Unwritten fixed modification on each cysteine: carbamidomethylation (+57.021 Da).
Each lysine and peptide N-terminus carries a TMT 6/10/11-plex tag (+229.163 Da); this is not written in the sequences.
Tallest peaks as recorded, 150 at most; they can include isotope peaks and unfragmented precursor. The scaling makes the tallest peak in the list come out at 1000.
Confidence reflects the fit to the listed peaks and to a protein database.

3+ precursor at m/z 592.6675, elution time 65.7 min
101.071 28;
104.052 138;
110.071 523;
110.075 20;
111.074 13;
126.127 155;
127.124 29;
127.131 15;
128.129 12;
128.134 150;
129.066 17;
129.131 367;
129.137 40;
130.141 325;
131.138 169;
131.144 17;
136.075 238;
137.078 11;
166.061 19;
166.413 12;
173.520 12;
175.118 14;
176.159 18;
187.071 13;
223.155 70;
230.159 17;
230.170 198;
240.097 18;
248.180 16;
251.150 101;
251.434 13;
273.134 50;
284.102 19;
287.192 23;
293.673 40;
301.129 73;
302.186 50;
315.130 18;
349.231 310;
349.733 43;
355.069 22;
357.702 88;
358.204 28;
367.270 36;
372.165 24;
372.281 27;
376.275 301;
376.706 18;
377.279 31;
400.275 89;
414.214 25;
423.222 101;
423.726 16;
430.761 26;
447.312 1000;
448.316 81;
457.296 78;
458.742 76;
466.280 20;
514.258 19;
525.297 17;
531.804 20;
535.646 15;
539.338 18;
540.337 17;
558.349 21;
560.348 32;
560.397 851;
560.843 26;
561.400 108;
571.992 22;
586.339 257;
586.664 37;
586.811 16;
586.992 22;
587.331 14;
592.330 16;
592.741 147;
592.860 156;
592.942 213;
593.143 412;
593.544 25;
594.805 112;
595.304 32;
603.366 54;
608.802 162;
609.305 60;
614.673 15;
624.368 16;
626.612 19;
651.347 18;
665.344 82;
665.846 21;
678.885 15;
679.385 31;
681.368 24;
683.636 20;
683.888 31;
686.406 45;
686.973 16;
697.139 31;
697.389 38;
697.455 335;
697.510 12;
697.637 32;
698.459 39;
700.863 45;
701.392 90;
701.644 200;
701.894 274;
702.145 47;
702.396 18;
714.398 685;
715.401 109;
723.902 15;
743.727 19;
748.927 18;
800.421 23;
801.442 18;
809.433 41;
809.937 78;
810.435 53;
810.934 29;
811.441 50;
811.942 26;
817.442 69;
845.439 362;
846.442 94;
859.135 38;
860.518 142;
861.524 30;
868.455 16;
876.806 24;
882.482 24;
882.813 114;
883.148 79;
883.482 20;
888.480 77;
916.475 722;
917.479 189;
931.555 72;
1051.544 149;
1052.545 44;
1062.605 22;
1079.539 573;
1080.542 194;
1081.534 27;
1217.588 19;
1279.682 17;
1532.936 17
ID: GIGEQMAYHLAK
Posterior probability: 0.99
Close rivals: n/a
PTMs: only the fixed ones
Elemental formula: C74[13C]8H132N18[15N]2O21S
Mass error: +0.1 ppm
Matched intensity: 74%
Bond coverage: 11 of 11
Residues whose order the peaks leave open: none
Fragment annotation: Q immonium at 101.071, M immonium at 104.052, H immonium at 110.071, H immonium isotope at 111.074, reporter at 126.127, reporter at 127.124, reporter at 127.131, reporter at 128.129, reporter at 128.134, reporter at 129.131, reporter at 129.137, reporter at 130.141, reporter at 131.138, reporter at 131.144, Y immonium at 136.075, Y immonium isotope at 137.078, GE internal at 187.071, HL-CO internal at 223.155, tag ion at 230.170, HL internal at 251.150, YH-CO internal at 273.134, b1 at 287.192, YH internal at 301.129, GEQ internal at 315.130, y4²⁺ at 349.231, y4²⁺ isotope at 349.733, AYH internal at 372.165, a2 at 372.281, y1 at 376.275, y1 isotope at 377.279, b2 at 400.275, YHL internal at 414.214, y5²⁺ at 430.761, y2 at 447.312, y2 isotope at 448.316, b3 at 457.296, y6²⁺ at 466.280, y7²⁺ at 531.804, a4 at 558.349, y3 at 560.397, y3 isotope at 561.400, b4 at 586.339, prec-H2O³⁺ at 586.664, b9²⁺ at 608.802, b9²⁺ isotope at 609.305, y9-H2O²⁺ at 651.347, b10²⁺ at 665.344, b10²⁺ isotope at 665.846, a5 at 686.406, y4 at 697.455, y4 isotope at 698.459, b11²⁺ at 700.863, b5 at 714.398, b5 isotope at 715.401, a6 at 817.442, b6 at 845.439, b6 isotope at 846.442, y5 at 860.518, y5 isotope at 861.524, a7 at 888.480, b7 at 916.475, b7 isotope at 917.479, y6 at 931.555, a8 at 1051.544, a8 isotope at 1052.545, y7 at 1062.605, b8 at 1079.539, b8 isotope at 1080.542

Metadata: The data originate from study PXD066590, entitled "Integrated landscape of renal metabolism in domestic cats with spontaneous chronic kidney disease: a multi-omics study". Origin (species): Felis catus. Conditions of this sample: material: kidney medulla. The digest was prepared with trypsin. Mass spectrometer: Orbitrap Fusion Lumos.